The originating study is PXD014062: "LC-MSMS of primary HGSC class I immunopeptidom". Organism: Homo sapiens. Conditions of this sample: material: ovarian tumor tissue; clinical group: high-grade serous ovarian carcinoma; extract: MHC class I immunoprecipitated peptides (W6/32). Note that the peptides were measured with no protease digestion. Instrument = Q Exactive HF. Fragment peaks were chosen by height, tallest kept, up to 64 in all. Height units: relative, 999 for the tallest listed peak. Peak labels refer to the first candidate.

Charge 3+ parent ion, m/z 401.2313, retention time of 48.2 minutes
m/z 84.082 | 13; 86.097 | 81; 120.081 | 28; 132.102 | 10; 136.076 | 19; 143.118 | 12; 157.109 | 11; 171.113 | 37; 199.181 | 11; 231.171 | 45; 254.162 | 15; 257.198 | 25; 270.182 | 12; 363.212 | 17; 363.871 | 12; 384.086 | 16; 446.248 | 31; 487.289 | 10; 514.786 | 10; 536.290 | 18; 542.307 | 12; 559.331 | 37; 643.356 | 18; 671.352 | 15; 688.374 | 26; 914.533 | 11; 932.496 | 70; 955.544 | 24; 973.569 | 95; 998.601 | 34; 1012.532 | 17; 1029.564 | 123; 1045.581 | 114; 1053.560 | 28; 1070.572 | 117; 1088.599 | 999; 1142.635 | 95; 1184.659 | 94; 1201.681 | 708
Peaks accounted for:
132.102 → y1 +L
559.331 → y4 +RRD
688.374 → y5 +E
1045.581 → y8 +PFL
254.162 → b2 +RP
643.356 → b5 +FLE
542.307 → y4-NH3
671.352 → y5-NH3
514.786 → y8-NH3^2
1053.560 → b8-NH3
1201.681 → prec
86.097 → imm L/I
120.081 → imm F
Sequence: RPFLERRDL
Probability correct: 99%
Elemental formula: C53H88N18O14
Calculated monoisotopic mass: 1200.6727 Da
Bond coverage: 5 of 8
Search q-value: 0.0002
Protein: Testis-specific Y-encoded-like protein 2 (TSPYL2, Q9H2G4)
Organism: Homo sapiens
Measured neutral mass: 1200.672 Da
Residues whose order the peaks leave open: F3-L4, R6-D8